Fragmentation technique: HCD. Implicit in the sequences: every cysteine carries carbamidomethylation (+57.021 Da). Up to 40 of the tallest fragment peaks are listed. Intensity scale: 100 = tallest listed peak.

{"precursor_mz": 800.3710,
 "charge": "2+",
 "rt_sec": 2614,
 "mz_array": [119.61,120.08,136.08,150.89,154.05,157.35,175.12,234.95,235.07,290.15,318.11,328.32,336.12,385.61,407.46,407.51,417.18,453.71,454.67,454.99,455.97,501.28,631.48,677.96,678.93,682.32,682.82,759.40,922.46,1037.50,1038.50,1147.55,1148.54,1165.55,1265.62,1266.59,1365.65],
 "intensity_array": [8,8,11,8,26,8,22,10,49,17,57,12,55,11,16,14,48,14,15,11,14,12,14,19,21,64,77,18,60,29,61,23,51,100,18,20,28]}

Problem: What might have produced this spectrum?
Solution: SM(+15.99)TVQDYQDLIDR (confidence 0.99)

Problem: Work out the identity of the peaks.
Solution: 136.08 imm Y, 175.12 y1, 235.07 b2, 290.15 y2, 318.11 b3-H2O, 336.12 b3, 417.18 b4-H2O, 759.40 y6, 922.46 y7, 1037.50 y8, 1147.55 y9-H2O, 1165.55 y9, 1365.65 y11

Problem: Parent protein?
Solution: Arginyl-tRNA--protein transferase 1 (ATE1, O95260), residues 41 to 53.

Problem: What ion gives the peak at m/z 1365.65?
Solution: m/z 1365.65 represents y11, namely the last 11 residues (TVQDYQDLIDR), charge 1+.

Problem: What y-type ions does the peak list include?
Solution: y1, y2, y6, y7, y8, y9 and y11.

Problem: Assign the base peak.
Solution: The ion y9 gives the peak at m/z 1165.55; it corresponds to the last 9 residues (QDYQDLIDR), charge 1+.